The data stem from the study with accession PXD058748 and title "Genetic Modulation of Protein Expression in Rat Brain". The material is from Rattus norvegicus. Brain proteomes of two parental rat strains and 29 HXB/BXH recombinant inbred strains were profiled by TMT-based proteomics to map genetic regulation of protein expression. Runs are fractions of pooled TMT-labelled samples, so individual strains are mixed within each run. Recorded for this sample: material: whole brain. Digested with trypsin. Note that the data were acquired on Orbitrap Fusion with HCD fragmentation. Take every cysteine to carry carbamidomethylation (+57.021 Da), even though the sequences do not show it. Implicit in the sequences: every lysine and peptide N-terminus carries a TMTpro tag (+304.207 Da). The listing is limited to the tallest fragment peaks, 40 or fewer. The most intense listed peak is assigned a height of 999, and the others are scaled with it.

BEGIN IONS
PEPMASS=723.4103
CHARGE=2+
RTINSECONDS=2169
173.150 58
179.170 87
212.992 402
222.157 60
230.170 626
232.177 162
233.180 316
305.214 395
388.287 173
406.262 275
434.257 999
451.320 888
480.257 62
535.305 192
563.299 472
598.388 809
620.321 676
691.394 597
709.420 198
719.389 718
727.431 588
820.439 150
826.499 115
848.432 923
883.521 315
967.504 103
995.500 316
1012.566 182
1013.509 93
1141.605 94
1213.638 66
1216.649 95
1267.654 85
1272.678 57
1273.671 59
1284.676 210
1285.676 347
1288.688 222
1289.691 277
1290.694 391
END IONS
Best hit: EEGVEFK - secure
Calculated monoisotopic mass: 1444.8059 Da
Precursor mass error: +0.1 ppm
Share of listed intensity explained: 69%
Bond coverage: 6 of 6
Neutral mass: 1444.806 Da
Assignments: 305.214 [whole tag]; 406.262 [a1]; 434.257 [b1]; 451.320 [y1]; 535.305 [a2]; 563.299 [b2]; 598.388 [y2]; 620.321 [b3]; 691.394 [a4]; 709.420 [y3-H2O]; 719.389 [b4]; 727.431 [y3]; 820.439 [a5]; 826.499 [y4]; 848.432 [b5]; 883.521 [y5]; 967.504 [a6]; 995.500 [b6]; 1012.566 [y6]